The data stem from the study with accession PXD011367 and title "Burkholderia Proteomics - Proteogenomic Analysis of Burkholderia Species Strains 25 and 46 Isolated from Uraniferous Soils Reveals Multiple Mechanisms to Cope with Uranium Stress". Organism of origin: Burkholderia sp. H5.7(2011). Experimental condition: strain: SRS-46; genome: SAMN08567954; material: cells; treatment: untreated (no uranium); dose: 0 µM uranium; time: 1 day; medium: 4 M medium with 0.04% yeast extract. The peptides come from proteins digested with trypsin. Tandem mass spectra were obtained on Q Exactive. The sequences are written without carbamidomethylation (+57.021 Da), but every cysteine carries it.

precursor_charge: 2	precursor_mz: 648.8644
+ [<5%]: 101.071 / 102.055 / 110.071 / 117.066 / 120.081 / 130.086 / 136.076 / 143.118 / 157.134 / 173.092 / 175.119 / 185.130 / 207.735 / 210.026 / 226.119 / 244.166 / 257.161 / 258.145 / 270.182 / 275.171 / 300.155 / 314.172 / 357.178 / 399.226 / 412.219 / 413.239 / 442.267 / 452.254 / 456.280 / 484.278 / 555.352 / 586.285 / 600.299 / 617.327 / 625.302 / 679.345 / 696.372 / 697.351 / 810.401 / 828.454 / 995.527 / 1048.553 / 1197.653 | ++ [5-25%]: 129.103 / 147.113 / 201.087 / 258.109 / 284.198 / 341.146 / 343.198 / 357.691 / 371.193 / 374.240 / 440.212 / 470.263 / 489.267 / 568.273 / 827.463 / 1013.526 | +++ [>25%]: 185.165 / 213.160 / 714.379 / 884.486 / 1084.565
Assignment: VIAEGLPQDVQK
Conf.: 99%
Elemental formula: C57H97N15O19; Theoretical neutral mass: 1295.7085 Da; Mass error: +4.4 ppm; Matched intensity: 89%; Bonds covered: 11 of 11; Measured neutral mass: 1295.714 Da; Residues the ladder does not order: none
Explained peaks:
y1 147.113
y2 275.171
y3 374.240
y4 489.267
y5 617.327
y6 714.379
y6 2+ 357.691
y7 827.463
y8 884.486
y9 1013.526
y10 1084.565
y11 1197.653
b2 213.160
b3 284.198
b4 413.239
b5 470.263
y1-H2O 129.103
y1-NH3 130.086
y2-H2O 257.161
y2-NH3 258.145
y5-NH3 600.299
y6-H2O 696.372
y6-NH3 697.351
y9-H2O 995.527
b5-H2O 452.254
a2 185.165
a5 442.267
internal IA-CO 157.134
internal AE-CO 173.092
internal IA 185.130
internal AE 201.087
internal PQ 226.119
internal AEG 258.109
internal EGL 300.155
internal IAE 314.172
internal PQD 341.146
internal IAEG 371.193
internal PQDV 440.212
internal PQDVQ 568.273
Q immonium 101.071
E immonium 102.055